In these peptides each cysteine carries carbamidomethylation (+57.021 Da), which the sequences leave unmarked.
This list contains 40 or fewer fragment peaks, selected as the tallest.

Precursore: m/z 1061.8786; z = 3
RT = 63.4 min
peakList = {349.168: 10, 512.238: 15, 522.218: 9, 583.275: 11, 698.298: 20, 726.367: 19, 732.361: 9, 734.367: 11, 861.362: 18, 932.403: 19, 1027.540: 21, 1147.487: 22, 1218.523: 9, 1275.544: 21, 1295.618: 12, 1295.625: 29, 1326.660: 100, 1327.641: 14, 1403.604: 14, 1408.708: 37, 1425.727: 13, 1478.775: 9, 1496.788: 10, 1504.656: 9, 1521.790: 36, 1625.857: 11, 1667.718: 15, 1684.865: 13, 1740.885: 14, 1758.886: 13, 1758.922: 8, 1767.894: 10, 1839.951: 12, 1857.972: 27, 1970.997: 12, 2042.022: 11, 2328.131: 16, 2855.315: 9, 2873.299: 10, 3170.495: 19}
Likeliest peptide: ILVSSPNTNTPITGTFN[Deamidated]VPADAFVSLTDYK [low, 50%]; alternatively ILVSSPNTNTPITGTFNVPADAFVSLTDYK selected as M+1 [very low, 10%]
A deamidated peptide is hard to tell from a heavier isotope of the unmodified one.
Precursor neutral mass: 3182.614 Da
Fragment annotation for the first candidate:
| m/z | ion |
|---|---|
| 1326.660 | y12 |
| 1408.708 | y13-NH3 |
| 1857.972 | b18 |
| 1027.540 | b10 |
| 726.367 | y6 |
| 1740.885 | b17-H2O |
| 1758.886 | b17 |
| 1425.727 | y13 |
| 1839.951 | b18-H2O |
| 2042.022 | y19-H2O |
| 1625.857 | b16-H2O |
| 1496.788 | b15 |
| 1478.775 | b15-H2O |

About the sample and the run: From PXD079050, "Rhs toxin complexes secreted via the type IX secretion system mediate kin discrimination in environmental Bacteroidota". The material is from Chryseobacterium nematophagum. Conditions of this sample: material: culture supernatant (secreted proteins); genotype: wild type; time: overnight culture; extract: TCA precipitation. The proteins underwent trypsin digestion. Note that the instrument was timsTOF HT.